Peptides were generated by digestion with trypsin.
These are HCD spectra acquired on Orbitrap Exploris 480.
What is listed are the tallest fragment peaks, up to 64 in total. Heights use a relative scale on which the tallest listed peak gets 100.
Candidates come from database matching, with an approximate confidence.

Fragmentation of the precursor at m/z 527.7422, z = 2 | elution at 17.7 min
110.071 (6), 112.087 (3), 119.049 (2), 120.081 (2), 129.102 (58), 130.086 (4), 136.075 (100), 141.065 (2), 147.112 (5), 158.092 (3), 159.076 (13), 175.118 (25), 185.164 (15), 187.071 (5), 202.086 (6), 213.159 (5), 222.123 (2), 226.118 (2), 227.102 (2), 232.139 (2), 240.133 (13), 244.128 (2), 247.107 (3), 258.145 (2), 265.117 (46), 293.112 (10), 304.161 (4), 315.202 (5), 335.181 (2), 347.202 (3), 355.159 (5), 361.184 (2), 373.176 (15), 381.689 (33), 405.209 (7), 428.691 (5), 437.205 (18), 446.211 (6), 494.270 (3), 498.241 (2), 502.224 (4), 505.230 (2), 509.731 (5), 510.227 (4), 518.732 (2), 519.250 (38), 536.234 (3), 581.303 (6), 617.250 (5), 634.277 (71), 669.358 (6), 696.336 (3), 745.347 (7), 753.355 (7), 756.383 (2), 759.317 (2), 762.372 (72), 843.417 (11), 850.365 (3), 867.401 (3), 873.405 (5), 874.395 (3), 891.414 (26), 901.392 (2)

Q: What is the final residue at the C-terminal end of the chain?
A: Residue: arginine (R).

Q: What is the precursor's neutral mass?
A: The calculation (m/z − 1.00728) × 2 returns 1053.470 Da.

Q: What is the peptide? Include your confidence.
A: YEKDNTER (almost certain)

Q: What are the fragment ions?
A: {"immonium R-NH3": 112.087, "immonium Y": 136.075, "y1-NH3": 158.092, "y1": 175.118, "internal EK-H2O": 240.133, "internal KD": 244.128, "internal EK": 258.145, "a2": 265.117, "b2": 293.112, "y2": 304.161, "y6-NH3^2": 373.176, "y6^2": 381.689, "y3": 405.209, "y7-H2O^2": 437.205, "y7^2": 446.211, "y4-NH3": 502.224, "precursor-H2O^2": 518.732, "y4": 519.250, "b4": 536.234, "y5-NH3": 617.250, "y5": 634.277, "y6-NH3": 745.347, "y6": 762.372, "y7-H2O": 873.405, "y7-NH3": 874.395, "y7": 891.414}